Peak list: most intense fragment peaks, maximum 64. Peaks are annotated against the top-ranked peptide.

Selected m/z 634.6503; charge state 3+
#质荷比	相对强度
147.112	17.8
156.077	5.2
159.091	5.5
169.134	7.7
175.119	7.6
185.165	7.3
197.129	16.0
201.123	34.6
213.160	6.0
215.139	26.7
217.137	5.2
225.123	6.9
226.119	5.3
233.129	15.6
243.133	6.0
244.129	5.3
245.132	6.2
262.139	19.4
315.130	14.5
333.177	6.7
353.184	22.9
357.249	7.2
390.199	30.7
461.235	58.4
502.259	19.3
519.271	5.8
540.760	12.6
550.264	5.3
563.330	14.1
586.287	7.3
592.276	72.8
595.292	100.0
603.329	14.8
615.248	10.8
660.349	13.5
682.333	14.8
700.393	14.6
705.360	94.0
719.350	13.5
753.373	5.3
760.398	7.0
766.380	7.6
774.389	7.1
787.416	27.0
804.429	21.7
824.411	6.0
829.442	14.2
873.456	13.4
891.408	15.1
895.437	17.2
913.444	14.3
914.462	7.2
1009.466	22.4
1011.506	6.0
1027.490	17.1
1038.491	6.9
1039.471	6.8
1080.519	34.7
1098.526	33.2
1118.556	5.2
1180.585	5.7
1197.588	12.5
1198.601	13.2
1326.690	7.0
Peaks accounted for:
147.112,y1+
262.139,y2+
333.177,y3+
390.199,y4+
461.235,y5+
592.276,y6+
705.360,y7+
353.184,y7++
804.429,y8+
1118.556,y11+
766.380,y14++
243.133,b2+
913.444,b7+
1027.490,b8+
1098.526,b9+
1197.588,b10+
244.129,y2-H2O+
225.123,b2-H2O+
603.329,b5-H2O+
895.437,b7-H2O+
1009.466,b8-H2O+
1080.519,b9-H2O+
540.760,b9-H2O++
215.139,a2+
185.165,internal VL-CO
213.160,internal VL
217.137,internal LM-CO
245.132,internal LM
315.130,internal ENA
1198.601,b10+ isotope
Top hit: ELQLHYENAVLMAGADK 99%
Precursor error: -3.3 ppm
Matched intensity: 58%
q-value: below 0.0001
From protein: Xaa-Pro aminopeptidase (B9G79_11905, A0A1Z3N9S9)
Neutral mass: 1900.929 Da
Residues the ladder does not order: E1-L2, L4-Y6

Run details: Experimental condition: organism: Bdellovibrio bacteriovorus; material: cells; extract: whole cell extract; method: Q Exactive, HCD, 120 min gradient. Digestion of the proteins employed trypsin. These are HCD spectra.